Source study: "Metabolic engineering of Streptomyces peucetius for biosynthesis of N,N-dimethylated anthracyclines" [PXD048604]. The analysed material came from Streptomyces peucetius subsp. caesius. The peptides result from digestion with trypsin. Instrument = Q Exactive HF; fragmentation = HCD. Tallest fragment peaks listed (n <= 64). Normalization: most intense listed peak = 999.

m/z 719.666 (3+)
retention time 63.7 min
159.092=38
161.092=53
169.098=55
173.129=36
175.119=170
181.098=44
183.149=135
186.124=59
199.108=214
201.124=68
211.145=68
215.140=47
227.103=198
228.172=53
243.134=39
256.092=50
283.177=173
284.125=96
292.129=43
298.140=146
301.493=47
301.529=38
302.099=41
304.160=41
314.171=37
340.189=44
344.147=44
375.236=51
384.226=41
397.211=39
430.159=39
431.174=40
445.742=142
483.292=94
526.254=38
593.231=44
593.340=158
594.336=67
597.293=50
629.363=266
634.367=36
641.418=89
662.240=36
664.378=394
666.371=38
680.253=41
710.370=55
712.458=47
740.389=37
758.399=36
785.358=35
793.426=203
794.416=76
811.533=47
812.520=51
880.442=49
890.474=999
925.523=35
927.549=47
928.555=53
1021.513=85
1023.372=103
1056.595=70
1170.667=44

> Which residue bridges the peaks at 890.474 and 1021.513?
Gap: 131.039 | Match: methionine (M) | Residue mass: 131.040

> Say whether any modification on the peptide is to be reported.
No.

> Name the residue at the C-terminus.
R (arginine).

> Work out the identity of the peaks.
m/z 175.119: y1+
m/z 375.236: y3+
m/z 593.340: y5+
m/z 664.378: y6+
m/z 793.426: y7+
m/z 397.211: y7++
m/z 890.474: y8+
m/z 445.742: y8++
m/z 1021.513: y9+
m/z 292.129: b2+
m/z 680.253: b6+
m/z 662.240: b6-H2O+
m/z 173.129: int(SL-CO)
m/z 199.108: int(PE-CO)
m/z 201.124: int(SL)
m/z 227.103: int(PE)
m/z 298.140: int(PEA)
m/z 302.099: int(DGE)
m/z 344.147: int(LDD)
m/z 430.159: int(QDGE)
m/z 431.174: int(SLDD)

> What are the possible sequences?
- YQDGESLDDLMPEAFATVR [0.99]